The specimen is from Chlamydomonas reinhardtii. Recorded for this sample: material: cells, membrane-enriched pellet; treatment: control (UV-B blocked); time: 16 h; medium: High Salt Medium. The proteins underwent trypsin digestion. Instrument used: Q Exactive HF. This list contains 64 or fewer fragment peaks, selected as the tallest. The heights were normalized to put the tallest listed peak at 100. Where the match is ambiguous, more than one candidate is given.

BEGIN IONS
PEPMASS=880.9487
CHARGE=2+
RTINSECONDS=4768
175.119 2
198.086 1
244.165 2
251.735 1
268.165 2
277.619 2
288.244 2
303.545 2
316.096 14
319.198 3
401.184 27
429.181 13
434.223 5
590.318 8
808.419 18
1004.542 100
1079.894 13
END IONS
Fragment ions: 268.165 [PVA internal], 316.096 [b3], 319.198 [y3], 401.184 [a4], 429.181 [b4], 434.223 [y4], 590.318 [y6], 808.419 [y8], 1004.542 [y10]
First choice: (-17.03)-QM(+15.99)GLQSLPVAFGVDTAK, probability 90%
Molecular formula: C78H125N19O25S; Theoretical neutral mass: 1759.8815 Da; Error: +0.8 ppm; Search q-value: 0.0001; Precursor neutral mass: 1759.883 Da; Order not fixed by the main ion series: Q1-G3, Q5-L7, P8-V9, A10-F11, G12-V13, T15-K17